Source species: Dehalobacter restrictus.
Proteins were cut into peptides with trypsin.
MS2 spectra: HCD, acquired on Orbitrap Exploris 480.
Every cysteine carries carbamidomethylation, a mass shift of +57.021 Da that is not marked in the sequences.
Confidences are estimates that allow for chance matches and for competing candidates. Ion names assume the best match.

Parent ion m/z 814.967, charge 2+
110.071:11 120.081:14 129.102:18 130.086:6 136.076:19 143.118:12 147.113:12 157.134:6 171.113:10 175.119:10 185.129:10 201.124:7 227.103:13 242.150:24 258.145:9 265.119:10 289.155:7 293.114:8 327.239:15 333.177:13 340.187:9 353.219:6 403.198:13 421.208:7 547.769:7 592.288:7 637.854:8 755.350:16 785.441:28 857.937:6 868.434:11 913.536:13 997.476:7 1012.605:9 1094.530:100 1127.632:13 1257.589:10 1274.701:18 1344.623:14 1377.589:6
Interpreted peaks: 147.113 is y1 +K, 333.177 is y3 +GE, 785.441 is y7, 913.536 is y8 +K, 1012.605 is y9 +V, 1127.632 is y10 +D, 1274.701 is y11 +F, 637.854 is y11^2, 185.129 is b2 +LA, 242.150 is b3 +G, 129.102 is y1-18, 130.086 is y1-17, 258.145 is y2-18, 157.134 is a2, 340.187 is internal PEL, 120.081 is imm F
Peptide call: LAGIFDVKPELIGEK
Probability correct: 99%
Share of listed intensity explained: 39%; Bonds covered: 9 of 14; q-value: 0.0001; Protein: Redox-sensing transcriptional repressor Rex (rex, A0A857DK62); Residues: 111-125; Species: Dehalobacter restrictus; Measured neutral mass: 1627.919 Da; Residues the ladder does not order: L1-A2, P9-I12, G13-E14
Further peaks fit a co-eluting peptide: LGISYPEIYAMQSR, charge 2, m/z 814.41; its peaks: 171.113 is b2, 175.119 is y1, 592.288 is y5, 755.350 is y6, 868.434 is y7, 997.476 is y8, 1094.530 is y9, 1257.589 is y10, 1344.623 is y11